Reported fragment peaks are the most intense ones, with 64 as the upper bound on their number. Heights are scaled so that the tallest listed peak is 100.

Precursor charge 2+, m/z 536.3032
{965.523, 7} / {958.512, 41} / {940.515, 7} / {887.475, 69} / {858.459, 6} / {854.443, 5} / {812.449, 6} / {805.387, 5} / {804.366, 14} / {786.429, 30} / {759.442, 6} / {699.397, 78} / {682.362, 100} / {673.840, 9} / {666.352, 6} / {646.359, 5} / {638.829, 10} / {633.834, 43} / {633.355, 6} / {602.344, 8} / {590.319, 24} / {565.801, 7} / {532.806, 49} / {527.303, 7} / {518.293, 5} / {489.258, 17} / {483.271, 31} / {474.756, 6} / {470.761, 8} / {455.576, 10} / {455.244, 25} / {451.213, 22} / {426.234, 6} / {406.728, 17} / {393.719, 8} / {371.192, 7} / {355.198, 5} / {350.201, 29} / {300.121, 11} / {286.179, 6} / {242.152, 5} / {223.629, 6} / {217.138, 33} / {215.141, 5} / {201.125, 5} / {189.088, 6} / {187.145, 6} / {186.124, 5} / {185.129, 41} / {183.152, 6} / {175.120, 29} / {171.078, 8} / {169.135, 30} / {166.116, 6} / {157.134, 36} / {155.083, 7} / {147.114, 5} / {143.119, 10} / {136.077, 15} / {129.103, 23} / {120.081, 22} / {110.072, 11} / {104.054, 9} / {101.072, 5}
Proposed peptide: IATSPLWQR (0.99)
Formula: C49H78N14O13; Theoretical neutral mass: 1070.5873 Da; Bonds covered: 7 of 8; Protein match: ABC transporter (DEACI_3314, A0A8S0Y407); Order taken from the database: W7-Q8
Fragment annotation:
{965.523, 7} "?" / {958.512, 41} "y8" / {940.515, 7} "?" / {887.475, 69} "y7" / {858.459, 6} "?" / {854.443, 5} "?" / {812.449, 6} "?" / {805.387, 5} "?" / {804.366, 14} "?" / {786.429, 30} "y6" / {759.442, 6} "?" / {699.397, 78} "y5" / {682.362, 100} "?" / {673.840, 9} "?" / {666.352, 6} "?" / {646.359, 5} "?" / {638.829, 10} "?" / {633.834, 43} "?" / {633.355, 6} "?" / {602.344, 8} "y4" / {590.319, 24} "?" / {565.801, 7} "?" / {532.806, 49} "?" / {527.303, 7} "p-H2O++" / {518.293, 5} "?" / {489.258, 17} "y3" / {483.271, 31} "?" / {474.756, 6} "?" / {470.761, 8} "y8-H2O++" / {455.576, 10} "?" / {455.244, 25} "?" / {451.213, 22} "?" / {426.234, 6} "?" / {406.728, 17} "?" / {393.719, 8} "y6++" / {371.192, 7} "?" / {355.198, 5} "b4-H2O" / {350.201, 29} "y5++" / {300.121, 11} "?" / {286.179, 6} "b3" / {242.152, 5} "?" / {223.629, 6} "?" / {217.138, 33} "?" / {215.141, 5} "?" / {201.125, 5} "?" / {189.088, 6} "internal TS" / {187.145, 6} "?" / {186.124, 5} "?" / {185.129, 41} "b2" / {183.152, 6} "?" / {175.120, 29} "y1" / {171.078, 8} "internal TS-H2O" / {169.135, 30} "?" / {166.116, 6} "?" / {157.134, 36} "a2" / {155.083, 7} "?" / {147.114, 5} "?" / {143.119, 10} "?" / {136.077, 15} "?" / {129.103, 23} "?" / {120.081, 22} "?" / {110.072, 11} "?" / {104.054, 9} "?" / {101.072, 5} "immonium Q"

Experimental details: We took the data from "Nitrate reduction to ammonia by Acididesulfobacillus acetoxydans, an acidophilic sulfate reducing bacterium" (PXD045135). The biological material was derived from Acididesulfobacillus acetoxydans. Digestion: trypsin. Recorded with HCD fragmentation (instrument: Orbitrap Exploris 480).